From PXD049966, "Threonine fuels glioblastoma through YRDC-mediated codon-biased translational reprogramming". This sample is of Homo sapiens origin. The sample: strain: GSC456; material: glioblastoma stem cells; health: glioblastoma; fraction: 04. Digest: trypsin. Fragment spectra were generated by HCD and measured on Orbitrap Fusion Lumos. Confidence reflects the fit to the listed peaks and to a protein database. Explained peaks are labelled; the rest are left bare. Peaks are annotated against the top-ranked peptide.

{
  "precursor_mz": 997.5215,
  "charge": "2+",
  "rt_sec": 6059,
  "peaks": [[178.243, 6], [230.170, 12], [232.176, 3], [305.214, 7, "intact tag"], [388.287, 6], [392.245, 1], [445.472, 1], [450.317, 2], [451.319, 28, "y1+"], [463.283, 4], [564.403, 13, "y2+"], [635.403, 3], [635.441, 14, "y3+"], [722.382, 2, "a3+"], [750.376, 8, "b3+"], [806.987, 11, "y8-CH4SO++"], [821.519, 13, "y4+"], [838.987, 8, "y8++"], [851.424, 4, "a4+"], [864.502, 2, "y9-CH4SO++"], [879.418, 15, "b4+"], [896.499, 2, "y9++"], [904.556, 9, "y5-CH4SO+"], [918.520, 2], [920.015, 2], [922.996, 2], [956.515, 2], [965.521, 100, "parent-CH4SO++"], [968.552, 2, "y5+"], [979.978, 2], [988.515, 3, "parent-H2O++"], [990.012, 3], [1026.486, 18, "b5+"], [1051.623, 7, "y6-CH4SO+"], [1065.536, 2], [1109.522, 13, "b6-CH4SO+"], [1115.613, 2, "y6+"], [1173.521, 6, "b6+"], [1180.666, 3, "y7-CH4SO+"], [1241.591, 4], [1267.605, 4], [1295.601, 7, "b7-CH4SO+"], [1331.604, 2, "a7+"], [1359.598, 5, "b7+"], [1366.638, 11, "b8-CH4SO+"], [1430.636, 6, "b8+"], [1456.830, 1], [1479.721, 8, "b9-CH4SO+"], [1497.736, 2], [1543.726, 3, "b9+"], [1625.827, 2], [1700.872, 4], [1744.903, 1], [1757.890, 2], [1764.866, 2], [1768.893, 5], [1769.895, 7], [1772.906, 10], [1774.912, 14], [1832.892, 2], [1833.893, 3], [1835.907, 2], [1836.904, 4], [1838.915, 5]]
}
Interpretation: [Acetyl]-C[Carbamidomethyl]DK[TMTpro]EFM[Oxidation]WALK[TMTpro]
Conf.: 0.99
Also possible: -
Chemical formula: C78[13C]14H142N16[15N]4O24S2
Monoisotopic mass: 1993.0298 Da
Cleavages seen: 9 of 9
Organism: Homo sapiens
Precursor neutral mass: 1993.028 Da
Stretches of unproven order: none